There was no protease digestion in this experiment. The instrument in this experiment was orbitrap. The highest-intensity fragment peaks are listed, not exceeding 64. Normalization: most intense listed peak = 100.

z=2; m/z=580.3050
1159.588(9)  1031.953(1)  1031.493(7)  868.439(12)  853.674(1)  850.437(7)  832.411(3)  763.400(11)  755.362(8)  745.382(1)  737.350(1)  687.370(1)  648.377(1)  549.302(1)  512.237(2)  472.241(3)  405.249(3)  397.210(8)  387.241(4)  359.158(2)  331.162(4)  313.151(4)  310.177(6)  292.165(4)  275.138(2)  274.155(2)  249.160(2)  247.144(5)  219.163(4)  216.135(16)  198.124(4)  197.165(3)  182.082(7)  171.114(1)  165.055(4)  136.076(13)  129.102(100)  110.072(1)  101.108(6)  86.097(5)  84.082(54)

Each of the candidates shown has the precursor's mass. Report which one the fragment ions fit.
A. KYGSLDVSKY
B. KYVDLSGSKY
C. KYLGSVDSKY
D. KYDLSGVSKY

C. How many b and y ions match? 9 for A, 8 for B, 13 for C and 8 for D.

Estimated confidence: 99%
Fragment ions:
ion	m/z
immonium K-NH3	84.08
immonium L/I	86.10
a1	101.11
immonium Y	136.08
y1	182.08
b2-H2O	274.16
b2-NH3	275.14
b2	292.17
y2	310.18
DSK-H2O internal	313.15
DSK internal	331.16
GSVD internal	359.16
b3-H2O	387.24
y3	397.21
b3	405.25
y4	512.24
b5	549.30
b6	648.38
y7-H2O	737.35
b7-H2O	745.38
y7	755.36
b7	763.40
b8-H2O	832.41
b8	850.44
y8	868.44
y9	1031.49